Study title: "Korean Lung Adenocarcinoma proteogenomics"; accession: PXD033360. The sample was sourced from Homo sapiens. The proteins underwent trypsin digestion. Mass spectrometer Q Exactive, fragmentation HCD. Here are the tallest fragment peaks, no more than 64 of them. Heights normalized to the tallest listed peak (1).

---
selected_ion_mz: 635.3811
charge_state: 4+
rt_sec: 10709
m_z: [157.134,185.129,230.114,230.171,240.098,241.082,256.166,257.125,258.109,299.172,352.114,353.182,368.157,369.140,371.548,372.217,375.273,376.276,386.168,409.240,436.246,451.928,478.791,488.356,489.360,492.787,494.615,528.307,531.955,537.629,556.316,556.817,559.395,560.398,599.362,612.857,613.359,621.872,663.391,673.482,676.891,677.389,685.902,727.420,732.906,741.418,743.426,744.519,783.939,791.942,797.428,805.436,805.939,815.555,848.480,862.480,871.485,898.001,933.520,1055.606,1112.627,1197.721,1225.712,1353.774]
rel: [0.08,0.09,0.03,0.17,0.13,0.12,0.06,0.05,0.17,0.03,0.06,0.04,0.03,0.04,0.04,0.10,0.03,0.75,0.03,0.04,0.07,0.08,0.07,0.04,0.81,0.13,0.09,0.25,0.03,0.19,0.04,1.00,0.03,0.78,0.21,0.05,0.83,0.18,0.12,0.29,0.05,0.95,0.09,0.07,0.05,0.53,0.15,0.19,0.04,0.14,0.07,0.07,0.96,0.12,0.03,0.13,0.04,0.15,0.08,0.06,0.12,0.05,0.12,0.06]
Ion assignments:
376.28,y1 +K[+229.1629]
489.36,y2 +L
560.40,y3 +A
673.48,y4 +L
744.52,y5 +A
815.56,y6 +A
743.43,b4
372.22,b4^2
871.49,b5 +Q
436.25,b5^2
492.79,b6^2 +L
1055.61,b7 +A
528.31,b7^2
1112.63,b8 +G
556.82,b8^2
1225.71,b9 +L
613.36,b9^2
1353.77,b10 +Q
677.39,b10^2
741.42,b11^2 +Q
805.94,b12^2 +E
862.48,b13^2 +L
898.00,b14^2 +A
933.52,b15^2 +A
732.91,b11-NH3^2
797.43,b12-NH3^2
1197.72,a9
157.13,int. LA-CO
185.13,int. LA
230.11,int. QE-CO
240.10,int. QE-H2O
256.17,int. LAA
257.13,int. QQ
258.11,int. QE
299.17,int. GLQ
368.16,int. QQE-H2O
386.17,int. QQE
230.17,tag ion
Potential peptides: {"[+229.1629]-RLEDQLAGLQQELAALALK[+229.1629]": "very strong, 99%"}
Modified residues: a TMT 6/10/11-plex tag on the N-terminus and a TMT 6/10/11-plex tag on K19
Molecular formula: C107[13C]8H198N28[15N]2O33
Intensity explained: 83%
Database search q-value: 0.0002
Organism: Homo sapiens
Measured neutral mass: 2537.495 Da
Order not fixed by the main ion series: R1-D4